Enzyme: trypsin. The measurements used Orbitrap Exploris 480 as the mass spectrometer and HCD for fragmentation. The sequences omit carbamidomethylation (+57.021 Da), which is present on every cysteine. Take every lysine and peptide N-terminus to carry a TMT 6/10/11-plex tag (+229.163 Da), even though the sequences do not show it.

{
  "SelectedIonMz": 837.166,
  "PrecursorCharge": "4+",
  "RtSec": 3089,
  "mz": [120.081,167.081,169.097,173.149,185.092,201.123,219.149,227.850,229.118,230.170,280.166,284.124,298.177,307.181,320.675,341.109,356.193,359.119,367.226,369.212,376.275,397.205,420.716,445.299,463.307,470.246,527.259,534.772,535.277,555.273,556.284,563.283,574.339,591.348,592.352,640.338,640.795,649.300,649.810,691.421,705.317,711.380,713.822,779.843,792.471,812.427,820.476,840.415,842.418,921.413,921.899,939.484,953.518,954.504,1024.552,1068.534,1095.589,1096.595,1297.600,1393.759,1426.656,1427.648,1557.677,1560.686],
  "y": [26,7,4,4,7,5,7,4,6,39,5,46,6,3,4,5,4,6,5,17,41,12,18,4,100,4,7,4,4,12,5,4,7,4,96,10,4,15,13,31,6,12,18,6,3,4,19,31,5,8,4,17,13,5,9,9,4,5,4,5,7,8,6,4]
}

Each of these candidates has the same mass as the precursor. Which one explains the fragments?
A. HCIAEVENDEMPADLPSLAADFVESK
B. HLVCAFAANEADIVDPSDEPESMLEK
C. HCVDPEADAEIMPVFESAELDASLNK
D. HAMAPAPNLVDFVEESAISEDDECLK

A fits best. How many b and y ions match? 24 for A, 2 for B, 3 for C and 4 for D.

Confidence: high
Peak labels:
* 463.307 = y2
* 592.352 = y3
* 284.124 = internal PAD
* 376.275 = y1
* 230.170 = whole tag
* 691.421 = y4
* 840.415 = b5
* 120.081 = Imm-F
* 820.476 = y5-H2O
* 420.716 = b5++
* 713.822 = b10++
* 939.484 = b6
* 369.212 = internal PSLA
* 649.300 = b9++
* 953.518 = y6
* 711.380 = b4
* 397.205 = internal PADL
* 555.273 = internal PSLAAD
* 640.338 = b3
* 1068.534 = b7
* 1024.552 = y7
* 1427.648 = b10 isotope
* 574.339 = y3-H2O
* 185.092 = internal PS
* 1426.656 = b10
* 527.259 = b2
* 167.081 = internal PS-H2O
* 705.317 = b10-NH3++
* 1557.677 = b11
* 229.118 = internal EV
* 298.177 = internal LPS
* 359.119 = internal END
* 341.109 = internal END-H2O
* 201.123 = internal SL
* 280.166 = internal LPS-H2O
* 367.226 = b1
* 1096.595 = y8 isotope
* 169.097 = internal PA
* 1095.589 = y8
* 320.675 = b3++
* 535.277 = b7++ isotope
* 470.246 = b6++
* 534.772 = b7++
* 1297.600 = b9
* 445.299 = y2-H2O
* 640.795 = b9-NH3++
* 812.427 = a5
* 356.193 = b4++